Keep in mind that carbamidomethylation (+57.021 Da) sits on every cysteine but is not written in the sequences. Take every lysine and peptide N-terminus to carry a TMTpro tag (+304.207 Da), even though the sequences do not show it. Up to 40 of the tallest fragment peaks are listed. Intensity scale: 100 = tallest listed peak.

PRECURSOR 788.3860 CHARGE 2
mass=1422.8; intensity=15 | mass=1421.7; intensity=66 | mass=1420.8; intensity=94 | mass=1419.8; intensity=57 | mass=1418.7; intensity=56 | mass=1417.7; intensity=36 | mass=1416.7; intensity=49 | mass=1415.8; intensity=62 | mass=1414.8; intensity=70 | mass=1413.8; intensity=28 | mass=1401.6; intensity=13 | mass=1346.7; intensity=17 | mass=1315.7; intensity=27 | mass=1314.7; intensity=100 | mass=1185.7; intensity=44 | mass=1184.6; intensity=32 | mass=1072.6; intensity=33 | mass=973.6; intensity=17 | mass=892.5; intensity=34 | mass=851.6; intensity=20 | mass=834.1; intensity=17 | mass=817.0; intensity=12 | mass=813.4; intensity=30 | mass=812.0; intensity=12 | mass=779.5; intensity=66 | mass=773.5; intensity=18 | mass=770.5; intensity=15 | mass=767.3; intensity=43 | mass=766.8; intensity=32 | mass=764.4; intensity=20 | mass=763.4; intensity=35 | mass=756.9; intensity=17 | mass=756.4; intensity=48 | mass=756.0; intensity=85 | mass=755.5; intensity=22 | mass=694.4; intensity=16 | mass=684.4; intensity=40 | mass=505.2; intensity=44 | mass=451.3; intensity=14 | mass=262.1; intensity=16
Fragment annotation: [(262.1, "y2"), (763.4, "y6"), (892.5, "y7"), (1184.6, "y9"), (684.4, "b3"), (813.4, "b4"), (973.6, "b5"), (1072.6, "b6"), (1185.7, "b7"), (1314.7, "b8"), (1401.6, "b9"), (779.5, "precursor-H2O++"), (764.4, "y6 M+1"), (1315.7, "b8 M+1")]
ID: SYEECVIESR (99%)
Modifications: only the fixed ones
Molecular formula: C60[13C]7H107N15[15N]2O24S
Intensity explained: 35%
Order taken from the database: Y2-E3

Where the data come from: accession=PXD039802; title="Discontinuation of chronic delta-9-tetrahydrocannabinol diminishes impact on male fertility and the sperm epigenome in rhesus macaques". Organism: Macaca mulatta. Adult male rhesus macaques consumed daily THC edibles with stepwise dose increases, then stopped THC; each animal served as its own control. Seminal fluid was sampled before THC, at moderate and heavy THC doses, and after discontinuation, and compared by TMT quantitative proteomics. Experimental condition: run type: fraction series; material: seminal fluid; mixed conditions: pre-THC, moderate THC, heavy THC and post-discontinuation samples plus pooled reference. Protease: trypsin. Spectra were acquired on Orbitrap Fusion. The fragment scans are low resolution (about ±0.5 m/z).